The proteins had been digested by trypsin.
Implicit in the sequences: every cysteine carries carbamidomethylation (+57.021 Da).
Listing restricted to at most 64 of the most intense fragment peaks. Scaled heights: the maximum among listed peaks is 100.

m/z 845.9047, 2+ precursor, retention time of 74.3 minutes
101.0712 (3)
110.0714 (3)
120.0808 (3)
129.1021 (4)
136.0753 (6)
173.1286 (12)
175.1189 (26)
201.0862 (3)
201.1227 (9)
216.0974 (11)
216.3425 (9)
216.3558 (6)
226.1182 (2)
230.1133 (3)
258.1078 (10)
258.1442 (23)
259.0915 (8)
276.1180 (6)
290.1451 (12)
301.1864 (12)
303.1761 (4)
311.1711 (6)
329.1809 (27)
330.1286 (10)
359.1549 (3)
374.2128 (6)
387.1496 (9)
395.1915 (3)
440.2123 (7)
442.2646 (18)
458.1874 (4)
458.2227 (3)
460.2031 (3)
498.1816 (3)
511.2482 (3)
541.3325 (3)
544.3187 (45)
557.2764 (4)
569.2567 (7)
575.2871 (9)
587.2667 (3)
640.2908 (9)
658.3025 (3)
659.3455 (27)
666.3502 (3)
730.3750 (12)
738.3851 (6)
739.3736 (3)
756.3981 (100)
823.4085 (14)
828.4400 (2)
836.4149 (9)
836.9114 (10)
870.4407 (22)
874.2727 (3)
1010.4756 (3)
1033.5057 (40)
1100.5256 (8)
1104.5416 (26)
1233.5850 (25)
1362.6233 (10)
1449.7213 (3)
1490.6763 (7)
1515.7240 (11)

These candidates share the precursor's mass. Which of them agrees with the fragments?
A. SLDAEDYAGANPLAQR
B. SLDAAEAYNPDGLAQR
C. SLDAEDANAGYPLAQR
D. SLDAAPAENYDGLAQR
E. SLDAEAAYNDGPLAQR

B

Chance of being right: 99%
Assignments:
mz,ion
756.40,y7
544.32,y5
1033.51,y9
659.35,y6
175.12,y1
1104.54,y10
1233.59,y11
870.44,y8
173.13,a2
258.11,internal DAA
387.15,internal DAAE
201.12,b2
640.29,b7-H2O
440.21,b5-H2O
569.26,b6-H2O
1490.68,y14
374.21,y3
738.39,y7-H2O
136.08,Imm-Y
303.18,y2
201.09,internal AE
658.30,b7
739.37,y7-NH3
101.07,Imm-Q
458.22,b5
587.27,b6